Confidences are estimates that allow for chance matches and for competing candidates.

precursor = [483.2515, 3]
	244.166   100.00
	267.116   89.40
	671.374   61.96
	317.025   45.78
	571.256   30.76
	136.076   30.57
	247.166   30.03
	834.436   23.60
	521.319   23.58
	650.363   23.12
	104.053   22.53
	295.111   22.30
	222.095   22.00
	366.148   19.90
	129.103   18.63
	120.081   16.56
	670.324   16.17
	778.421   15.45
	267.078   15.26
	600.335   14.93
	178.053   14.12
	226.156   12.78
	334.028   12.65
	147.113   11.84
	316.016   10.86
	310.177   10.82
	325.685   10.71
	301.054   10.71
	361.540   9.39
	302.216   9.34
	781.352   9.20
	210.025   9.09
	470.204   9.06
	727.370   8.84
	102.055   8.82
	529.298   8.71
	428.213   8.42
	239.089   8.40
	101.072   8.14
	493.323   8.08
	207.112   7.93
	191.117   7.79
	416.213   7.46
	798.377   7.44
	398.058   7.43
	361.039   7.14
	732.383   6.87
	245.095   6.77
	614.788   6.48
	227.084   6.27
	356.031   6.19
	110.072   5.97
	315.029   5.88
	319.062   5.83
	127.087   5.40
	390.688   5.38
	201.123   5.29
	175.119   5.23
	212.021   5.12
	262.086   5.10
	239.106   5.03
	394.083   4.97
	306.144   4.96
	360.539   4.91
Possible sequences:
1. GPRPLEQVTC(cam)YK | 0.99
Modifications: carbamidomethylation on C10; Molecular formula: C63H102N18O19S; Precursor error: +2.6 ppm; Bond coverage: 7 of 11; Organism: Homo sapiens; Order not fixed by the main ion series: G1-L5
Assignments:
	244.166   100.00 [none]
	267.116   89.40 [none]
	671.374   61.96 [none]
	317.025   45.78 [none]
	571.256   30.76 [y4]
	136.076   30.57 [Imm-Y]
	247.166   30.03 [none]
	834.436   23.60 [none]
	521.319   23.58 [b5]
	650.363   23.12 [b6]
	104.053   22.53 [none]
	295.111   22.30 [none]
	222.095   22.00 [none]
	366.148   19.90 [none]
	129.103   18.63 [y1-H2O]
	120.081   16.56 [none]
	670.324   16.17 [y5]
	778.421   15.45 [b7]
	267.078   15.26 [none]
	600.335   14.93 [none]
	178.053   14.12 [none]
	226.156   12.78 [none]
	334.028   12.65 [none]
	147.113   11.84 [y1]
	316.016   10.86 [none]
	310.177   10.82 [y2]
	325.685   10.71 [b6++]
	301.054   10.71 [none]
	361.540   9.39 [none]
	302.216   9.34 [none]
	781.352   9.20 [y6-NH3]
	210.025   9.09 [none]
	470.204   9.06 [y3]
	727.370   8.84 [none]
	102.055   8.82 [Imm-E]
	529.298   8.71 [none]
	428.213   8.42 [none]
	239.089   8.40 [none]
	101.072   8.14 [Imm-Q]
	493.323   8.08 [a5]
	207.112   7.93 [none]
	191.117   7.79 [none]
	416.213   7.46 [none]
	798.377   7.44 [y6]
	398.058   7.43 [none]
	361.039   7.14 [none]
	732.383   6.87 [none]
	245.095   6.77 [none]
	614.788   6.48 [none]
	227.084   6.27 [none]
	356.031   6.19 [none]
	110.072   5.97 [none]
	315.029   5.88 [none]
	319.062   5.83 [none]
	127.087   5.40 [a2]
	390.688   5.38 [y6-H2O++]
	201.123   5.29 [none]
	175.119   5.23 [none]
	212.021   5.12 [none]
	262.086   5.10 [none]
	239.106   5.03 [none]
	394.083   4.97 [none]
	306.144   4.96 [none]
	360.539   4.91 [none]
Likely also present: MYAALGDPK [z=2] - y2 at 244.166 | b2 at 295.111 | b3 at 366.148 | y4 at 416.213 | y5 at 529.298 | y6 at 600.335 | y7 at 671.374 | y8 at 834.436

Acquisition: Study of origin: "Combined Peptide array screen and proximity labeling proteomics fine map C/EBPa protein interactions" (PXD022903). Derived from Homo sapiens. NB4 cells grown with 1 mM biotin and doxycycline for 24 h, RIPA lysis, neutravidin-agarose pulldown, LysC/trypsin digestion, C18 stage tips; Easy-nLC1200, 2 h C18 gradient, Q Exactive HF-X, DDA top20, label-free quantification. Experimental condition: strain: NB4; material: cells; extract: neutravidin pulldown of biotinylated proteins; method: BioID, label-free DDA, Q Exactive HF-X. Cleaved with trypsin. Fragmentation | HCD.